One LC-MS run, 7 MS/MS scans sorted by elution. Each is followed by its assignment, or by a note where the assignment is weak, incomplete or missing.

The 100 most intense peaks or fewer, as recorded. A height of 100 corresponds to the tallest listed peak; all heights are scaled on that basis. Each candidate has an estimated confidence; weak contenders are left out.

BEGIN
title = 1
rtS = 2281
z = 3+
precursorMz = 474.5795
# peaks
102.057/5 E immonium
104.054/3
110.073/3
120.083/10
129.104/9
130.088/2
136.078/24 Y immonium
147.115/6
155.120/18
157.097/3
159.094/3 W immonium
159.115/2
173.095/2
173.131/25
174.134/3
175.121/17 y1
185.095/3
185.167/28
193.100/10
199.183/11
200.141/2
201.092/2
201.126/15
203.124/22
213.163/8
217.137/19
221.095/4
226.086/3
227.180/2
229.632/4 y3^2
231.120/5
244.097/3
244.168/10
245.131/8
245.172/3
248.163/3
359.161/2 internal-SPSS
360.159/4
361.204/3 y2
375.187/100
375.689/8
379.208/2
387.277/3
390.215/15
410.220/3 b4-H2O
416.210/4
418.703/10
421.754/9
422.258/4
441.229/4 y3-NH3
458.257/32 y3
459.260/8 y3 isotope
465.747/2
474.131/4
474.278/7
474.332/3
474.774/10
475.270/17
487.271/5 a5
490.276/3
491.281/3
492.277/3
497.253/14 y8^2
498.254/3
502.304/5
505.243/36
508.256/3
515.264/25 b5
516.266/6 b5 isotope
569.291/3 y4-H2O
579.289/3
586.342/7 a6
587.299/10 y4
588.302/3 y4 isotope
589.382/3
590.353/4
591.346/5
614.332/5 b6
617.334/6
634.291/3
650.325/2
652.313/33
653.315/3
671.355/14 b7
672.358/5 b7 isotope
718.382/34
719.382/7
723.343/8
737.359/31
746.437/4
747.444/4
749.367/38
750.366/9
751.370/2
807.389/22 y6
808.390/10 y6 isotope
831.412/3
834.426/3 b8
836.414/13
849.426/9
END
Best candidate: RSPSSVGYEPWR at M+1, 99%

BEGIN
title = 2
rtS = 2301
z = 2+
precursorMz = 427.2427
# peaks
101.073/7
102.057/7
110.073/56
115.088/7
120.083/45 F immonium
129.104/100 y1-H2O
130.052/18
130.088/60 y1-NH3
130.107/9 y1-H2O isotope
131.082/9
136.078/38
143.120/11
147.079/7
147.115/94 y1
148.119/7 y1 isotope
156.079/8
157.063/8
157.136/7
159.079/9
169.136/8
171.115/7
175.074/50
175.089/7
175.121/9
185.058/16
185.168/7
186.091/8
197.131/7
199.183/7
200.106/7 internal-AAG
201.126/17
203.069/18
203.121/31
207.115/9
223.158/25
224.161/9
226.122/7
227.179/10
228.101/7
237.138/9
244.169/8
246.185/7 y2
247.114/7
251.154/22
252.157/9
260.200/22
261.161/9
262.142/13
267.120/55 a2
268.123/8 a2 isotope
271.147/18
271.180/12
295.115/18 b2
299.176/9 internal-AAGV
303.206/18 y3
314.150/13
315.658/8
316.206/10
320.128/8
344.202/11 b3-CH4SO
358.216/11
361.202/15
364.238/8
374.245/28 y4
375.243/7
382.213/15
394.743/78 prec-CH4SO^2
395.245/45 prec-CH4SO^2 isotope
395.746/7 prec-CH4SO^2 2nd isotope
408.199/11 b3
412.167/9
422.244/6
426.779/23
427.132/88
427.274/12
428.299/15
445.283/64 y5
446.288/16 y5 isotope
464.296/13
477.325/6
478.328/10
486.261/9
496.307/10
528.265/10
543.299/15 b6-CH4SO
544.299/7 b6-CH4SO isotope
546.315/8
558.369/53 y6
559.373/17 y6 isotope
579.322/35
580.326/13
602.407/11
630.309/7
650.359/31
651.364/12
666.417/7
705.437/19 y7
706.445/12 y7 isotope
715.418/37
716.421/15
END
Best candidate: M(+15.99)FLAAGVK at M+1, 99%

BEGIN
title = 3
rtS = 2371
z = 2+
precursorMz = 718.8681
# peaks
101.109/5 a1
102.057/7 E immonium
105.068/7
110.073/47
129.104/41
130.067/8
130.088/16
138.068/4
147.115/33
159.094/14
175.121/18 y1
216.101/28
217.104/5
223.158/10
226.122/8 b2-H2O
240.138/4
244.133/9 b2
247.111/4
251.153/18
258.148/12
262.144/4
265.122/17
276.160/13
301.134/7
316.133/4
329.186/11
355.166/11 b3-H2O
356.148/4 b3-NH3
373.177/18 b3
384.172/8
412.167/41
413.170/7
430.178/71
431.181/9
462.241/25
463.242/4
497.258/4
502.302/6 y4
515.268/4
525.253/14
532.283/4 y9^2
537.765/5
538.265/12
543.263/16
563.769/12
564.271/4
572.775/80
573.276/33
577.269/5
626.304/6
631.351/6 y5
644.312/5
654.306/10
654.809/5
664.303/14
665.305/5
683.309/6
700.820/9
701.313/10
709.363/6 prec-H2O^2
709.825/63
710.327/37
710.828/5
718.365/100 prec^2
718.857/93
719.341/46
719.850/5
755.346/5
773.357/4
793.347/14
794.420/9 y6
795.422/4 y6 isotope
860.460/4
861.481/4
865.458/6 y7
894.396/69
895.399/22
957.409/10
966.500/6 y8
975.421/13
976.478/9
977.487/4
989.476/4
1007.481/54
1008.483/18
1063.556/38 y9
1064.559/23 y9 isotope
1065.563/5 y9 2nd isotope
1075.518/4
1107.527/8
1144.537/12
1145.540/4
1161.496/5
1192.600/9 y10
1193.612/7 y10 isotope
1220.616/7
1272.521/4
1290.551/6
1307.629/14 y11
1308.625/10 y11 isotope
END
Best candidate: KDEPTAYEVLDR at M+1, 99%

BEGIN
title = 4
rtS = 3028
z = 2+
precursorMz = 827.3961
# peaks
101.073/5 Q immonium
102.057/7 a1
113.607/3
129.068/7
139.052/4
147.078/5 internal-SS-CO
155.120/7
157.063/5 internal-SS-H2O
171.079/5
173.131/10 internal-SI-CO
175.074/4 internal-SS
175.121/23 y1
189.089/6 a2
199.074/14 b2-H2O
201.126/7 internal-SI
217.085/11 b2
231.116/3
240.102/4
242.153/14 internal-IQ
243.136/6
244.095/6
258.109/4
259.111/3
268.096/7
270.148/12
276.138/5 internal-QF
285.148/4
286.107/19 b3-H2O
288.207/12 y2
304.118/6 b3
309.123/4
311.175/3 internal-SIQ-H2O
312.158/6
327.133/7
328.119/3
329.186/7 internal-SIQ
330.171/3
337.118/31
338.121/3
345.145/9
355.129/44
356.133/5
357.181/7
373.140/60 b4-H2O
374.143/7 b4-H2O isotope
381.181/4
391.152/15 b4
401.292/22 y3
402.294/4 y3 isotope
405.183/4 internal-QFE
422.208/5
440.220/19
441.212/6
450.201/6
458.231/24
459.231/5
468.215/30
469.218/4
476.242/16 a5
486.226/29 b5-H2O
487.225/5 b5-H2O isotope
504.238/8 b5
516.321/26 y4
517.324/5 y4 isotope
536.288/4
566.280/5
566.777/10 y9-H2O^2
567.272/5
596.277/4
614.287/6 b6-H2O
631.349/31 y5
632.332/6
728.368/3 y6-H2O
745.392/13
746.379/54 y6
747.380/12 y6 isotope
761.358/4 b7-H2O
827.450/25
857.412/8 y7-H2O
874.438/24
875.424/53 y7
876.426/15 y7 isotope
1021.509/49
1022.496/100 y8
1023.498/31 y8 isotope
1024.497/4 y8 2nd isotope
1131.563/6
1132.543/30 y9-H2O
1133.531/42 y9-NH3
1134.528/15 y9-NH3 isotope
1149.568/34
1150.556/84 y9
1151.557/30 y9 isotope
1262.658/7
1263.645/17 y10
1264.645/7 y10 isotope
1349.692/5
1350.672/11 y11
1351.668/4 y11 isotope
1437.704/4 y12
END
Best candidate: ESSSIQFEN(+0.98)DDLLR, 98%

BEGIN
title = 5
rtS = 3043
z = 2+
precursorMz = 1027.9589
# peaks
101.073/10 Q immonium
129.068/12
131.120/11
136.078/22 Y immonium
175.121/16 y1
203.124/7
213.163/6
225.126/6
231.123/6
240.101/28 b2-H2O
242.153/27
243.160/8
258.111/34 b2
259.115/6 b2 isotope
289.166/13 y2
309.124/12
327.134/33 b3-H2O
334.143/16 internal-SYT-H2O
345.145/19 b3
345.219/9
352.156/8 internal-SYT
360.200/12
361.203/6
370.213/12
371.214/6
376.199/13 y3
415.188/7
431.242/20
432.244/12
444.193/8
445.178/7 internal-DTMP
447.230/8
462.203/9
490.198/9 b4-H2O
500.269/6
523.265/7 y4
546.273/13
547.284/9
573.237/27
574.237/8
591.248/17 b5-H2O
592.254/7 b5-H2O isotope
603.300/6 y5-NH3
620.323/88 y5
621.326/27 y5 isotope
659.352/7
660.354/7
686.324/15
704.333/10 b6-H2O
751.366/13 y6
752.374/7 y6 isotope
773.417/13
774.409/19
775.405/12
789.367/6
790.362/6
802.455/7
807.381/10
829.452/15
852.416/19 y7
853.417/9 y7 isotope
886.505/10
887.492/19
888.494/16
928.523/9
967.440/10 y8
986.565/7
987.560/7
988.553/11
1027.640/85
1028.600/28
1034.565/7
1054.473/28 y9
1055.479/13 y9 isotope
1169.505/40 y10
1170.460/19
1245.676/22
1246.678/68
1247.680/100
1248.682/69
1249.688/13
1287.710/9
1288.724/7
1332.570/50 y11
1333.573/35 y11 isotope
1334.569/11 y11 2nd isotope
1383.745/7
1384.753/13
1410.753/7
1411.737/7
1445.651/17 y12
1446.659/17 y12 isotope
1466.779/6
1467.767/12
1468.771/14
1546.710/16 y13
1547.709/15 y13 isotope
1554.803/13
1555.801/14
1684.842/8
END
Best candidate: EQSYTLYDSDTMPFSNR at M+1, 99%

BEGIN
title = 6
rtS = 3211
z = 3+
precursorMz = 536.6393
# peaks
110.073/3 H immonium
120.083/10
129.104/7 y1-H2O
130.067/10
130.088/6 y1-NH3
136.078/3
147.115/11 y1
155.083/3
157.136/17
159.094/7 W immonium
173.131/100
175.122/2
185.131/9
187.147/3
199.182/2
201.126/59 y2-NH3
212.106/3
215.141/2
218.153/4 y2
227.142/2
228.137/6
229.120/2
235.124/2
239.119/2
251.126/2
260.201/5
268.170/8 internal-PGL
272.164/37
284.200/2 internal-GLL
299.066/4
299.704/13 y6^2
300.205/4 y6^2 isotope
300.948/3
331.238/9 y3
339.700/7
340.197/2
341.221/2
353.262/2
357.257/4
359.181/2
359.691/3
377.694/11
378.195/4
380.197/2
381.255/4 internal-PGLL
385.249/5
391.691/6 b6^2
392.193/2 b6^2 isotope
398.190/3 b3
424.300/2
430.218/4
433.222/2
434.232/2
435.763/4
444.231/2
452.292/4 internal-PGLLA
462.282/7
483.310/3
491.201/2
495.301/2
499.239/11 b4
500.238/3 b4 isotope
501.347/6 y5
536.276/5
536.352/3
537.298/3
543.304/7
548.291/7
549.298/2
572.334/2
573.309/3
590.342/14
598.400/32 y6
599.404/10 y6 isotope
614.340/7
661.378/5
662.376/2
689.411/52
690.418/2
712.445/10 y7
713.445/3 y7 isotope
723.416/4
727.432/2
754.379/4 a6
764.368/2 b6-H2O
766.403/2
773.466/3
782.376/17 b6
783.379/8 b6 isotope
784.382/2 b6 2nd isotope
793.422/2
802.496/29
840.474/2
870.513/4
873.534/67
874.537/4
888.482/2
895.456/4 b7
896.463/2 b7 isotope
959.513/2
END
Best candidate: M(+15.99)IHTPWLNPGLLAK at M+1, 98%

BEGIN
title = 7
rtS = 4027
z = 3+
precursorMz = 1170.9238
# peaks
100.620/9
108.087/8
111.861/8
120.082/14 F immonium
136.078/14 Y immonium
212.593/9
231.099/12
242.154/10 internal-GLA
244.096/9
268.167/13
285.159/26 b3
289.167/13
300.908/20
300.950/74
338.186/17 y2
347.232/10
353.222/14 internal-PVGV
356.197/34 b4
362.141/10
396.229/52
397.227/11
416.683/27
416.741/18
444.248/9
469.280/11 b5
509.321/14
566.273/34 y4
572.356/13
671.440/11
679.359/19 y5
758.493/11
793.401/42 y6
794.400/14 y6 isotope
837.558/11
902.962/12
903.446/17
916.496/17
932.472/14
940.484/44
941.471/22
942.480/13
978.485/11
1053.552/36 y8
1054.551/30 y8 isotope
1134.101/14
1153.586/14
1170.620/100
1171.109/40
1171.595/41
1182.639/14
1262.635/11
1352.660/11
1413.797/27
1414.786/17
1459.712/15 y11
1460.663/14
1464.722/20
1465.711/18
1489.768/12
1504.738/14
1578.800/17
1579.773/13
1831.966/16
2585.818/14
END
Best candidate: NGLAIYENPVGVM(+15.99)TNNPTFDYQLFNLNNYR at M+3, 70%; or NGLAIYENPVGVM(+15.99)TN(+0.98)NPTFDYQLFNLNNYR at M+2, 5%; or NGLAIYEN(+0.98)PVGVM(+15.99)TNNPTFDYQLFNLNNYR at M+2, 5%; or none of these, 20%
The 1 Da shift has two readings: isotope or deamidation.

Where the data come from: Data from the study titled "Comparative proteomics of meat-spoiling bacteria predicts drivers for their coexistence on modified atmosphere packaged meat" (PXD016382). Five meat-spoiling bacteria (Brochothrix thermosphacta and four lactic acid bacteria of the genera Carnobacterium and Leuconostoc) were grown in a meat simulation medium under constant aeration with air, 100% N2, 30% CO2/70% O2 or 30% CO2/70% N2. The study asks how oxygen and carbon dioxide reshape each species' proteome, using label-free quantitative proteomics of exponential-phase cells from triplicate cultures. Sample conditions: material: bacterial cells; medium: meat simulation medium; time: exponential growth phase. Enzymatic digestion was performed using trypsin. MS instrument: Q Exactive HF-X | fragmentation: HCD.